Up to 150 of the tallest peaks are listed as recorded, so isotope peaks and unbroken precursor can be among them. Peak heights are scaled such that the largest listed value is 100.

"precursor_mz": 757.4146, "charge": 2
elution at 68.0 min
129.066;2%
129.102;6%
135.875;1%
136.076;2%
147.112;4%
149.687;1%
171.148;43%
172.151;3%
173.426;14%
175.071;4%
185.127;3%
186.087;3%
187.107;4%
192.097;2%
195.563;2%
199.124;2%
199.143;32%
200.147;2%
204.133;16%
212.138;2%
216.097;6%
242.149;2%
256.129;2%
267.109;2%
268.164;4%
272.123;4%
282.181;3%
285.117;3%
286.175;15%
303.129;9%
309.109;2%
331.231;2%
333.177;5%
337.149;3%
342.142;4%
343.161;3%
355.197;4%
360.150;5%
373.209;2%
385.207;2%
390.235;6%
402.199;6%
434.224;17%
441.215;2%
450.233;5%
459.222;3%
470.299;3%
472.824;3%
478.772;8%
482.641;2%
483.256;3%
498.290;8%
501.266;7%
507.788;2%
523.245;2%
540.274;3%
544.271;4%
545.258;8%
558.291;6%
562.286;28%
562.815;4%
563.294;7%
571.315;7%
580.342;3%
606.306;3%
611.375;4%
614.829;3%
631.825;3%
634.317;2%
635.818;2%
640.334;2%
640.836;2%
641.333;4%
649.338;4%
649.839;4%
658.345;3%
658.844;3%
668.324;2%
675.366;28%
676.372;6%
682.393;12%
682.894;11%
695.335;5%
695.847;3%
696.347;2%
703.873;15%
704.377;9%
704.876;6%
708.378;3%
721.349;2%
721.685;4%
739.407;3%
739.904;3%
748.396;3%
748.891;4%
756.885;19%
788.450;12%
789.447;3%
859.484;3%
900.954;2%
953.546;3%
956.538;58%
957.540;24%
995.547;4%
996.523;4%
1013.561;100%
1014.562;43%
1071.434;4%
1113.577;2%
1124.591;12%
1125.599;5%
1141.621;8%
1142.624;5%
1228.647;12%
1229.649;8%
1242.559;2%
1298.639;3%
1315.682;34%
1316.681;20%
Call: VVSSQGPALIQTEGK (99%)
Calculated mass: 1512.8148 Da; Precursor error: -0.1 ppm; Matched intensity: 75%; Backbone bonds with an ion: 13 of 14; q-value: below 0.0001; Taxon: [Clostridium] asparagiforme; Residues whose order the peaks leave open: none
Identified fragments: y1-H2O at 129.102 | y1 at 147.112 | a2 at 171.148 | a2+i at 172.151 | int. SS at 175.071 | int. AL at 185.127 | int. QG at 186.087 | y2-NH3 at 187.107 | b2 at 199.143 | b2+i at 200.147 | y2 at 204.133 | int. SQ at 216.097 | int. IQ at 242.149 | b3-H2O at 268.164 | int. PAL at 282.181 | int. SSQ-H2O at 285.117 | b3 at 286.175 | int. SSQ at 303.129 | y3 at 333.177 | b4-H2O at 355.197 | int. SSQG at 360.150 | b4 at 373.209 | int. VSSQ at 402.199 | y4 at 434.224 | y9^2 at 478.772 | b5-H2O at 483.256 | b5 at 501.266 | b6-H2O at 540.274 | y5-H2O at 544.271 | y5-NH3 at 545.258 | b6 at 558.291 | y5 at 562.286 | y5+i at 563.294 | y11^2 at 571.315 | y12^2 at 614.829 | y13-H2O^2 at 649.338 | y13-NH3^2 at 649.839 | y13^2 at 658.345 | y13^2+i at 658.844 | y6 at 675.366 | y6+i at 676.372 | precursor-NH3^2 at 748.891 | y7 at 788.450 | y7+i at 789.447 | y8 at 859.484 | y9 at 956.538 | y9+i at 957.540 | y10-H2O at 995.547 | y10-NH3 at 996.523 | y10 at 1013.561 | y10+i at 1014.562 | y11-NH3 at 1124.591 | y11-NH3+i at 1125.599 | y11 at 1141.621 | y11+i at 1142.624 | y12 at 1228.647 | y12+i at 1229.649 | y13 at 1315.682 | y13+i at 1316.681

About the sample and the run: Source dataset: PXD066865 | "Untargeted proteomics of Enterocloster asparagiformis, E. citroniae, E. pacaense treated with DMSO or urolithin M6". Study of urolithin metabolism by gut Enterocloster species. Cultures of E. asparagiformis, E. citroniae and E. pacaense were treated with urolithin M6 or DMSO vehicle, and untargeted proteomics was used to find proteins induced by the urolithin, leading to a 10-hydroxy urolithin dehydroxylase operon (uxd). Conditions of this sample: material: cell lysate; treatment: vehicle (DMSO); time: 4 h. The peptides come from proteins digested with trypsin. What were the spectra measured on? Orbitrap Fusion.